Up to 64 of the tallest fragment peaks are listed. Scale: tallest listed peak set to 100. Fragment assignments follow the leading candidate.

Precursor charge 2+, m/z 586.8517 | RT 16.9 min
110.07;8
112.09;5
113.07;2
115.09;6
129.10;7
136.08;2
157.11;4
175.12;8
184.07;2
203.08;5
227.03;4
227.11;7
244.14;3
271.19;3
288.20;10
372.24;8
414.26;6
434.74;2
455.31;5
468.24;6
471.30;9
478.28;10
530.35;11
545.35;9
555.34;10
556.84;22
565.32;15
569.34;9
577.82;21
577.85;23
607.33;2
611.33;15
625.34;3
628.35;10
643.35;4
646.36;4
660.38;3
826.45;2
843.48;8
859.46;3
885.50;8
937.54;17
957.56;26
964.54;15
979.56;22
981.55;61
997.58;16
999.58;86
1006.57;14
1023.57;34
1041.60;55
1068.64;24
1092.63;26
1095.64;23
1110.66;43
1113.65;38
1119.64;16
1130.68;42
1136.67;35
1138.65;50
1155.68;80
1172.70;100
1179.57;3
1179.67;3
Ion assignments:
| m/z | ion |
|---|---|
| 112.09 | immonium R-NH3 |
| 227.11 | b2-NH3 |
| 244.14 | b2 |
| 288.20 | y2 |
| 434.74 | b7-NH3 2+ |
| 545.35 | y4 |
| 577.85 | prec-H2O 2+ |
| 611.33 | b5-NH3 |
| 628.35 | b5 |
| 643.35 | y5-NH3 |
| 660.38 | y5 |
| 885.50 | b7 |
| 1041.60 | b8 |
| 1068.64 | y8-NH3 |
| 1172.70 | prec |
Best candidate: SRLRDTRRL
Estimated confidence: 99%
Other contenders: n/a
Intensity explained: 25% | Bond coverage: 5 of 8 | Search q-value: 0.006 | Source protein: Glutamine--tRNA ligase (QARS1, P47897) | Protein positions: 61-69 | Order taken from the database: S1-R2, L3-R4, T6-R7

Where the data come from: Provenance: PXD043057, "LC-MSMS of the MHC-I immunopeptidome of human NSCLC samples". Sampled organism(s): Homo sapiens. Sample details: material: lung tumor tissue; clinical group: non-small cell lung carcinoma; extract: MHC class I immunoprecipitation (W6/32), eluted peptides. Enzyme field: none; sample not digested. Note that the instrument was orbitrap.